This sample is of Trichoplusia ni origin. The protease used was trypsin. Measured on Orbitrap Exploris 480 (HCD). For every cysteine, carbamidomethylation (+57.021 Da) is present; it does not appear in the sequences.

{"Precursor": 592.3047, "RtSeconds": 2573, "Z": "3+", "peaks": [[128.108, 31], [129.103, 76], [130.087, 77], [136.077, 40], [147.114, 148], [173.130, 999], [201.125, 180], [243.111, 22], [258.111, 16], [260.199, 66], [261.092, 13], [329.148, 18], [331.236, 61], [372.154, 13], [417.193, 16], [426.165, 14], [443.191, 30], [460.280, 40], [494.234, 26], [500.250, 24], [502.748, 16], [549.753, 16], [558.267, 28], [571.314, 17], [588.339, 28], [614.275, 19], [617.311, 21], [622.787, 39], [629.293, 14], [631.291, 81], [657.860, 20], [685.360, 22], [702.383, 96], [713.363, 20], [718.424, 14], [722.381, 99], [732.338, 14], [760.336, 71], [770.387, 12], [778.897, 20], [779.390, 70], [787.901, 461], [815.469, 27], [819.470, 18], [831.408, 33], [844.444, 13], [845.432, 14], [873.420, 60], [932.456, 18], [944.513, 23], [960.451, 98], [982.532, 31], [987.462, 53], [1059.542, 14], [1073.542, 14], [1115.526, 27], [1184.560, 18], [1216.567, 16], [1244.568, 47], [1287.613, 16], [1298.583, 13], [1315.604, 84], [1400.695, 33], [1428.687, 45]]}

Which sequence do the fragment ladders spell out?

The precursor's neutral mass is 1773.892 Da, given m/z 592.3047 and charge 3+.

Start at 19.018 (water plus a proton) and follow the y series from the C-terminus:
y1 147.114: +128.096 = K
y2 260.199: +113.085 = L/I
y3 331.236: +71.037 = A
y4 460.280: +129.044 = E
y5 588.339: +128.059 = Q
y6 702.383: +114.044 = N
y7 815.469: +113.086 = L/I
y8 944.513: +129.044 = E
y9 1059.542: +115.029 = D
End of the y ladder to MH+: 715.36 = a gap, not read here

Start at 1.007 (a proton) and follow the b series from the N-terminus:
b2 201.125: +200.118 = a gap that could be L/I + S, or T + V
b? 617.311: +416.186 = a gap, not read here
b? 831.408: +214.097 = a gap that could be D + V
b? 960.451: +129.043 = E
b? 1073.542: +113.091 = L/I

Joining the ladders at b 617.311 and y 1059.542: 99.05 = V

Reading, N- to C-terminus: [gap 200.118][gap 416.186]VDELNQEALK (unresolved stretches are given as masses). Read L as L or I.

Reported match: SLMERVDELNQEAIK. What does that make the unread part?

200.118: SL, 200.116 by calculation
416.186: MER, 416.184 by calculation
Peptide mass: 1773.893 Da (calculated).

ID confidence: 99%
Matched peaks:
129.103,y1-H2O
130.087,y1-NH3
147.114,y1
173.130,a2
201.125,b2
243.111,internal-NQ
258.111,internal-QE
260.199,y2
261.092,internal-ME
329.148,internal-QEA
331.236,y3
372.154,internal-NQE
417.193,internal-MER
443.191,internal-NQEA
460.280,y4
500.250,internal-ERVD
571.314,y5-NH3
588.339,y5
617.311,b5
657.860,y11 2+
685.360,y6-NH3
702.383,y6
722.381,y12 2+
778.897,y13-H2O 2+
779.390,y13-NH3 2+
787.901,y13 2+
815.469,y7
831.408,b7
844.444,y14 2+
932.456,a8
944.513,y8
960.451,b8
1059.542,y9
1073.542,b9